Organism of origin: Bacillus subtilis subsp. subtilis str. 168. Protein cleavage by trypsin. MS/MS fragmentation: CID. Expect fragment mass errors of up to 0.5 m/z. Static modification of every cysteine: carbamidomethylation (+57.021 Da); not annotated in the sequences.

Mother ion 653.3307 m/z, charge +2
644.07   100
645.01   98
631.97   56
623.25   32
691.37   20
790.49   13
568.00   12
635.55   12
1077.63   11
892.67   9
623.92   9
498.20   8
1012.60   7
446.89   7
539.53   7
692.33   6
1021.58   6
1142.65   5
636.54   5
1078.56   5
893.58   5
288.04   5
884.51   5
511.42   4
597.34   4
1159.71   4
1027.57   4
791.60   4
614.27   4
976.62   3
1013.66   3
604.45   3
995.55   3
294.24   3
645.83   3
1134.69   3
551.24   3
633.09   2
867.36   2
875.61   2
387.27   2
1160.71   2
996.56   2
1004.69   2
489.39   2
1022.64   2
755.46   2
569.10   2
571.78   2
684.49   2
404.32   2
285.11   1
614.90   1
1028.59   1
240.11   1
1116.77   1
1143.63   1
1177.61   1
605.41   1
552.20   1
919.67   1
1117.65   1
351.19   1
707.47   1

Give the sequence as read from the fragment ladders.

Precursor m/z 653.3307 at 2+ works out to 1304.647 Da neutral mass.

Take water plus a proton (19.018) as the start and read the y series from the C-terminus:
y2 294.24: +275.22 = a gap that could be C(+57.02) + D, or F + K/Q, or K/Q + M(+15.99)
y4 551.24: +257.00 = a gap that could be A + W, or C(+57.02) + P, or E + K/Q, or R + T
y? 892.67: +341.43 = a stretch that the mass alone does not identify
y? 1021.58: +128.91 = E
y? 1134.69: +113.11 = L/I
Mass difference, last y ion to MH+: 170.96 = a gap that could be G + N

For the b series, read from the N-terminus and start from a proton (1.007):
b? 755.46: +754.45 = a stretch that the mass alone does not identify
b? 884.51: +129.05 = E
b? 1012.60: +128.09 = K/Q
b? 1159.71: +147.11 = F
Beyond the last b ion, up to the whole peptide (MH+, less water): 127.93 = K/Q

These steps get as far as <170.96>LE<341.43>E(K/Q)F(K/Q), leaving the gaps open. Mass does not tell L from I, so L stands for either.

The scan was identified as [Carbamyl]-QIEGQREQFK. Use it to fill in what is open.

[Carbamyl]-Q accounts for the 170.96 gap (calc. 171.064).
GQR accounts for the 341.43 gap (calc. 341.181).
The whole peptide comes to 1304.647 Da, against 1304.647 measured.

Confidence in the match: 85%
Fragment assignments: {"y2": 294.24, "y7²⁺": 446.89, "y8²⁺": 511.42, "y4": 551.24, "y9²⁺": 568.00, "prec-H2O²⁺": 644.07, "b6": 755.46, "b7-NH3": 867.36, "y7-NH3": 875.61, "b7": 884.51, "y7": 892.67, "y7+i": 893.58, "b8-NH3": 995.55, "b8-NH3+i": 996.56, "y8-NH3": 1004.69, "b8": 1012.60, "b8+i": 1013.66, "y8": 1021.58, "y8+i": 1022.64, "y9": 1134.69, "b9-NH3": 1142.65, "b9-NH3+i": 1143.63, "b9": 1159.71, "b9+i": 1160.71}